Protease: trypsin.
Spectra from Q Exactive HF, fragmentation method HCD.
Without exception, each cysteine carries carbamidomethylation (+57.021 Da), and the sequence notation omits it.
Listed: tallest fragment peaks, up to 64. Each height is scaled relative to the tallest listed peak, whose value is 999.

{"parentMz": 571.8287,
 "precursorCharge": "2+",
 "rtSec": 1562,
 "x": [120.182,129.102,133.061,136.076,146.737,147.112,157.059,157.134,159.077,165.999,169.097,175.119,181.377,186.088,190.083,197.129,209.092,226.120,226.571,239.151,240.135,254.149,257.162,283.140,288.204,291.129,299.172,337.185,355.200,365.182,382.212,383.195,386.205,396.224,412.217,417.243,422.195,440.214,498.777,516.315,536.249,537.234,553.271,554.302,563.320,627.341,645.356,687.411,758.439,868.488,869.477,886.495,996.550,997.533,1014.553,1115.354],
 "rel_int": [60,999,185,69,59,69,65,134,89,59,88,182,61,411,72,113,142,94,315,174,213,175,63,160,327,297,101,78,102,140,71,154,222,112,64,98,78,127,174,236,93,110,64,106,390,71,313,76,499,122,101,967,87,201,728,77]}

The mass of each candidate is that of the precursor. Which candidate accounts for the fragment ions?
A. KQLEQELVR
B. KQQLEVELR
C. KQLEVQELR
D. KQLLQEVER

B, namely KQQLEVELR.

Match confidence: 0.99
Annotated peaks: 175.119 = y1+, 239.151 = b2-H2O+, 240.135 = b2-NH3+, 257.162 = b2+, 288.204 = y2+, 355.200 = b6-NH3++, 417.243 = y3+, 498.777 = y8-H2O++, 516.315 = y4+, 563.320 = precursor-NH3++, 627.341 = b5+, 645.356 = y5+, 758.439 = y6+, 868.488 = y7-H2O+, 869.477 = y7-NH3+, 886.495 = y7+, 996.550 = y8-H2O+, 997.533 = y8-NH3+, 1014.553 = y8+